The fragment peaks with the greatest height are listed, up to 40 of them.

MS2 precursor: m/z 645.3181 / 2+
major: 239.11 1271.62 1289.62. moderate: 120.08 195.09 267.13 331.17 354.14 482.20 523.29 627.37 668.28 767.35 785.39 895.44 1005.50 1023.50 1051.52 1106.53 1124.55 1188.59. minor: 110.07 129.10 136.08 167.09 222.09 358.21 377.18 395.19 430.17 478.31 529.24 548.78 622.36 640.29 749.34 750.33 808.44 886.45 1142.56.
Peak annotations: y2 +TF at 267.13, y3 +Q at 395.19, y4 +K at 523.29, y5 +V at 622.36, y6 +W at 808.44, y8 +DQ at 1051.52, y9 +H at 1188.59, b2 +TH at 239.11, b3 +D at 354.14, b4 +Q at 482.20, b5 +W at 668.28, b6 +V at 767.35, b7 +K at 895.44, b8 +Q at 1023.50, b9 +T at 1124.55, y3-H2O at 377.18, b6-H2O at 749.34, b6-NH3 at 750.33, b8-H2O at 1005.50, b9-H2O at 1106.53, a5 at 640.29, int KQT at 358.21, int DQW at 430.17, int DQWV at 529.24, imm. H at 110.07, imm. F at 120.08
Proposed peptide: THDQWVKQTF, secure, 99%
Modified residues: none
Elemental formula: C59H84N16O17
Explained intensity: 63%
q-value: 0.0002
Protein: 1-phosphatidylinositol 4,5-bisphosphate phosphodiesterase eta-1 (PLCH1, Q4KWH8)
Location: 142-151
Species: Homo sapiens
Order taken from the database: none

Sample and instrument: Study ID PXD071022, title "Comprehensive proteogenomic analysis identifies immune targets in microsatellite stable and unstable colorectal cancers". Sample source (organism): Homo sapiens. The sample: material: primary tumor tissue (colon); clinical group: colorectal adenocarcinoma; extract: HLA class I peptides (W6/32 immunoprecipitation). Peptides analyzed as is, no protease digest. Measurements were performed with Orbitrap Ascend as the instrument.